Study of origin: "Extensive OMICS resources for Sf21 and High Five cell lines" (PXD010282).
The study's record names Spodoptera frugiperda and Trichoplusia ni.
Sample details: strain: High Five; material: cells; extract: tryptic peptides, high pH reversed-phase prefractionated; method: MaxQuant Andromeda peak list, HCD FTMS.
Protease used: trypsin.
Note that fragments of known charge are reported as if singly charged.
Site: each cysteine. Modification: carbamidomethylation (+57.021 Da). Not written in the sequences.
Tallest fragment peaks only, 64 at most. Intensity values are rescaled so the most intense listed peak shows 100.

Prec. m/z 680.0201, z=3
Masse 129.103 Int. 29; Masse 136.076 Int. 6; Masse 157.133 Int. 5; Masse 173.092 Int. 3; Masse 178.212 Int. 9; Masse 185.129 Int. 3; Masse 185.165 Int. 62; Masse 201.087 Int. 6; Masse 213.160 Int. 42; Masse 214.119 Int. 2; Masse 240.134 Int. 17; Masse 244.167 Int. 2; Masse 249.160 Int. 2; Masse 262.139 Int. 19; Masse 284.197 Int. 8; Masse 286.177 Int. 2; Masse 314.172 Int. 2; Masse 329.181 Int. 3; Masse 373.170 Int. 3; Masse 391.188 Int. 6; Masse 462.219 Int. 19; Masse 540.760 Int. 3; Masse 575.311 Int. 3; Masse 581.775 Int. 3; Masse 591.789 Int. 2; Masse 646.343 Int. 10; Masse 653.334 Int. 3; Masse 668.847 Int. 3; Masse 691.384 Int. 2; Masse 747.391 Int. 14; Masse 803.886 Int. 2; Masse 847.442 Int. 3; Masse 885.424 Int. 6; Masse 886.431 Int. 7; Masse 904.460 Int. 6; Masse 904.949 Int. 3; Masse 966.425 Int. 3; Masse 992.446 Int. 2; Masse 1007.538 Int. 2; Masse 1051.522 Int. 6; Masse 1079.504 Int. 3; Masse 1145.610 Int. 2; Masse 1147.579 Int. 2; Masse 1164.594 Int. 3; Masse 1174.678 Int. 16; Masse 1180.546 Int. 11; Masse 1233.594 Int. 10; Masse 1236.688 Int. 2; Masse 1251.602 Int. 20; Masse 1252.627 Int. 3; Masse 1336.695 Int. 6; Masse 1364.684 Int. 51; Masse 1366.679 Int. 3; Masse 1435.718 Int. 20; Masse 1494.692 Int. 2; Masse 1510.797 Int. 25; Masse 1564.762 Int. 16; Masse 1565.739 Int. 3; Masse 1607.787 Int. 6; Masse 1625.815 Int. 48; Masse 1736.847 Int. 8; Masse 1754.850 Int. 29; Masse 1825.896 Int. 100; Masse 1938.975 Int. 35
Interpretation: VLAEN(+0.98)EIDRHLTAIAEKD
Confidence in the match: 0.95
Modifications: deamidation on N5
Bond coverage: 13 of 17
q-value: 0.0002
Source protein: Proteasome subunit alpha type (LOC113498313, A0A7E5W0F4)
Protein's organism: Trichoplusia ni
Order taken from the database: I7-D8, R9-L11, K17-D18
Matched peaks:
Masse 129.103 Int. 29 = none; Masse 136.076 Int. 6 = none; Masse 157.133 Int. 5 = internal LA-28; Masse 173.092 Int. 3 = internal TA; Masse 178.212 Int. 9 = none; Masse 185.129 Int. 3 = internal LA; Masse 185.165 Int. 62 = a2; Masse 201.087 Int. 6 = internal AE; Masse 213.160 Int. 42 = b2; Masse 214.119 Int. 2 = none; Masse 240.134 Int. 17 = none; Masse 244.167 Int. 2 = none; Masse 249.160 Int. 2 = none; Masse 262.139 Int. 19 = y2; Masse 284.197 Int. 8 = b3; Masse 286.177 Int. 2 = internal LTA; Masse 314.172 Int. 2 = internal LAE; Masse 329.181 Int. 3 = internal AEK; Masse 373.170 Int. 3 = y3-18; Masse 391.188 Int. 6 = y3; Masse 462.219 Int. 19 = y4; Masse 540.760 Int. 3 = none; Masse 575.311 Int. 3 = y5; Masse 581.775 Int. 3 = none; Masse 591.789 Int. 2 = none; Masse 646.343 Int. 10 = y6; Masse 653.334 Int. 3 = none; Masse 668.847 Int. 3 = none; Masse 691.384 Int. 2 = y12^2; Masse 747.391 Int. 14 = y7; Masse 803.886 Int. 2 = none; Masse 847.442 Int. 3 = none; Masse 885.424 Int. 6 = b8; Masse 886.431 Int. 7 = none; Masse 904.460 Int. 6 = y16-18^2; Masse 904.949 Int. 3 = y16-17^2; Masse 966.425 Int. 3 = none; Masse 992.446 Int. 2 = none; Masse 1007.538 Int. 2 = none; Masse 1051.522 Int. 6 = none; Masse 1079.504 Int. 3 = none; Masse 1145.610 Int. 2 = none; Masse 1147.579 Int. 2 = none; Masse 1164.594 Int. 3 = none; Masse 1174.678 Int. 16 = none; Masse 1180.546 Int. 11 = none; Masse 1233.594 Int. 10 = none; Masse 1236.688 Int. 2 = none; Masse 1251.602 Int. 20 = none; Masse 1252.627 Int. 3 = none; Masse 1336.695 Int. 6 = none; Masse 1364.684 Int. 51 = none; Masse 1366.679 Int. 3 = none; Masse 1435.718 Int. 20 = none; Masse 1494.692 Int. 2 = none; Masse 1510.797 Int. 25 = y13; Masse 1564.762 Int. 16 = none; Masse 1565.739 Int. 3 = none; Masse 1607.787 Int. 6 = y14-18; Masse 1625.815 Int. 48 = y14; Masse 1736.847 Int. 8 = y15-18; Masse 1754.850 Int. 29 = y15; Masse 1825.896 Int. 100 = y16; Masse 1938.975 Int. 35 = y17